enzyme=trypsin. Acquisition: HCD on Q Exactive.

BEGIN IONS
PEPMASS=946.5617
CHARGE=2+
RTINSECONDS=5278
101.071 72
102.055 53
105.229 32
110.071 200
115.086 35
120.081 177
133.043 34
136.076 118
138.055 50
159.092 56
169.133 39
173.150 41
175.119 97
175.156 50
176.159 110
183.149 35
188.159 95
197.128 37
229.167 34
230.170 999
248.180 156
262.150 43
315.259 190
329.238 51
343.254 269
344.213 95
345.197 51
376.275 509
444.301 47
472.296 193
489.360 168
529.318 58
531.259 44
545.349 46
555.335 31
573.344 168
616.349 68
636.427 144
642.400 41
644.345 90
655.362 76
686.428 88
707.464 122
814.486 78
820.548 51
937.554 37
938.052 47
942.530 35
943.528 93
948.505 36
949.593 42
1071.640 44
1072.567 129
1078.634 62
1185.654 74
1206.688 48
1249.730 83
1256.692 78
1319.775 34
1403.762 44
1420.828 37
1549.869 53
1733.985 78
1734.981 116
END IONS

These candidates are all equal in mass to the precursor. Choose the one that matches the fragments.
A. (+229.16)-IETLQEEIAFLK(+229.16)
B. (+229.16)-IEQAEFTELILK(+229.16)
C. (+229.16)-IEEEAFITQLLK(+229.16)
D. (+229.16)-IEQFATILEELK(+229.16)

A - (+229.16)-IETLQEEIAFLK(+229.16).

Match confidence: 99%
Ions assigned: 376.275 [y1], 489.360 [y2], 636.427 [y3], 707.464 [y4], 820.548 [y5], 949.593 [y6], 1078.634 [y7], 1206.688 [y8], 1319.775 [y9], 1420.828 [y10], 1549.869 [y11], 343.254 [b1], 472.296 [b2], 573.344 [b3], 686.428 [b4], 814.486 [b5], 943.528 [b6], 1072.567 [b7], 1185.654 [b8], 1256.692 [b9], 1403.762 [b10], 555.335 [b3-18], 315.259 [a1], 444.301 [a2], 545.349 [a3], 937.554 [p-18(2+)], 938.052 [p-17(2+)], 101.071 [Q immonium], 102.055 [E immonium], 120.081 [F immonium], 230.170 [tag ion]